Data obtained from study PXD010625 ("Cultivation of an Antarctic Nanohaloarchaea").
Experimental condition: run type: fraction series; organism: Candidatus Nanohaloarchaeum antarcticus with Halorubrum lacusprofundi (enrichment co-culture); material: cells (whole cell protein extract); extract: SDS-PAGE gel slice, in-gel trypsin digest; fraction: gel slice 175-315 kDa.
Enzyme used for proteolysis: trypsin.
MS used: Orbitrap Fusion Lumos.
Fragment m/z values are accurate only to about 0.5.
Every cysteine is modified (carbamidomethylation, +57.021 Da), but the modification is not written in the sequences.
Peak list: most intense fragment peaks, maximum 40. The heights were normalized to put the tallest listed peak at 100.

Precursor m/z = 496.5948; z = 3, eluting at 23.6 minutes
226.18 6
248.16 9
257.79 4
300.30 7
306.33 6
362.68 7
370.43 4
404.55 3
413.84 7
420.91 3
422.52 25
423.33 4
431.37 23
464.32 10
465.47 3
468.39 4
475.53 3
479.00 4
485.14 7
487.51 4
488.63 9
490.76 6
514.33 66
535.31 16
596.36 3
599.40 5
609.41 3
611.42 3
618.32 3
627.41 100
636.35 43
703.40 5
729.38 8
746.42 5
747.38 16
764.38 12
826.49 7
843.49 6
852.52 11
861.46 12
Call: LREDIPQTASETK (0.99)
PTMs: none | Backbone bonds with an ion: 7 of 12 | Measured neutral mass: 1486.763 Da | Order not fixed by the main ion series: L1-D4, S10-E11, T12-K13
Fragment annotation:
ion	m/z
y2	248.16
y4	464.32
y5	535.31
y6	636.35
y7	764.38
y8	861.46
y8²⁺	431.37
b4	514.33
b4²⁺	257.79
b5	627.41
b6²⁺	362.68
b7	852.52
y6-H2O	618.32
y7-H2O	746.42
y7-NH3	747.38
y8-H2O	843.49
y8-H2O²⁺	422.52
b5-H2O	609.41
a5	599.40
y4 13C	465.47